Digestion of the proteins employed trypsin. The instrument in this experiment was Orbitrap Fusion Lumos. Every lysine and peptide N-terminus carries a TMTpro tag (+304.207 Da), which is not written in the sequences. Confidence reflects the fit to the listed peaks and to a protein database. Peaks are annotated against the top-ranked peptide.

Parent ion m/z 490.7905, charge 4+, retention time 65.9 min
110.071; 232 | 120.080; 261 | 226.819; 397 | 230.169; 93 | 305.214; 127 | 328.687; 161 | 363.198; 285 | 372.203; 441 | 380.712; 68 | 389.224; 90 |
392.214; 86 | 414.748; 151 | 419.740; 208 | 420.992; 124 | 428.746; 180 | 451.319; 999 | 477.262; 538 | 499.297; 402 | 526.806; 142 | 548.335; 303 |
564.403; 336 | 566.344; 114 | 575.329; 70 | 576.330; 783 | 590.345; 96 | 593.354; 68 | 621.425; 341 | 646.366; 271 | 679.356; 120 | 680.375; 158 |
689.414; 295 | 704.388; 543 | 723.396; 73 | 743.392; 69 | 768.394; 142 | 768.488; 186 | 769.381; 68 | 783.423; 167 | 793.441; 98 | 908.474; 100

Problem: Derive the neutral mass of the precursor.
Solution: It comes to 1959.133 Da, via (m/z − 1.00728) × 4.

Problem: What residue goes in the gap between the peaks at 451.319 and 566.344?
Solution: The match is aspartate (D): gap 115.025, residue mass 115.027.

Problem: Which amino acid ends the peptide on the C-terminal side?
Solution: K, that is, lysine.

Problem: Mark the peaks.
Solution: H immonium (110.071), cleaved tag (305.214), b3++ (328.687), b4-H2O++ (363.198), b4++ (372.203), y4-NH3++ (380.712), y4++ (389.224), b5-H2O++ (419.740), b5++ (428.746), y1+ (451.319), b7-H2O++ (526.806), y2-H2O+ (548.335), y2+ (566.344), b4+ (743.392)

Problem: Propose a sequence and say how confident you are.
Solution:
1. HVDSLITIPNDK, 0.99
Likely also present: DGVIHFPNIR/3 at m/z 491.28, with b2+ (477.262), y4+ (499.297), b3+ (576.330), y5+ (646.366), b4+ (689.414), y6+ (783.423)